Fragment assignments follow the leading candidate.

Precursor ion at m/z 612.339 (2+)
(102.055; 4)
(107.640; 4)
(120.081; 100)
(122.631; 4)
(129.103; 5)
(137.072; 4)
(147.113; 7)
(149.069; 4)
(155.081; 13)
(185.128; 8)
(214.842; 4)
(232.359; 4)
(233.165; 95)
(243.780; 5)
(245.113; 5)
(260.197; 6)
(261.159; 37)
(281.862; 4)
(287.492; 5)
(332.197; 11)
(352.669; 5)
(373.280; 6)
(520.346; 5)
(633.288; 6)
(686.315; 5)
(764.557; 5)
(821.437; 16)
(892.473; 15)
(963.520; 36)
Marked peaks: 147.113 is y(1), 260.197 is y(2), 373.280 is y(3), 520.346 is y(4), 821.437 is y(7), 892.473 is y(8), 963.520 is y(9), 261.159 is b(2), 332.197 is b(3), 129.103 is y(1)-H2O, 686.315 is b(7)-H2O, 233.165 is a(2), 185.128 is internal LA, 102.055 is immonium E, 120.081 is immonium F
Putative peptide: FLAAGDEFLIK 99%
Mods: none; Elemental formula: C59H90N12O16; Calculated mass: 1222.6598 Da; Intensity explained: 83%; Bonds covered: 7 of 10; Measured neutral mass: 1222.663 Da; Residues whose order the peaks leave open: F1-L2, G5-E7

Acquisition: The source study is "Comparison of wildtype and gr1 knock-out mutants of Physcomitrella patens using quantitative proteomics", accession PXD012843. The biological source of the sample is Physcomitrium patens. Experimental condition: material: protonema; treatment: high light; time: 1 h; mixed genotypes: wild type background (plastid roGFP2 sensor line) and gr1 knockout. Digestion of the proteins employed trypsin. Tandem mass spectra were obtained on Q Exactive by means of HCD fragmentation.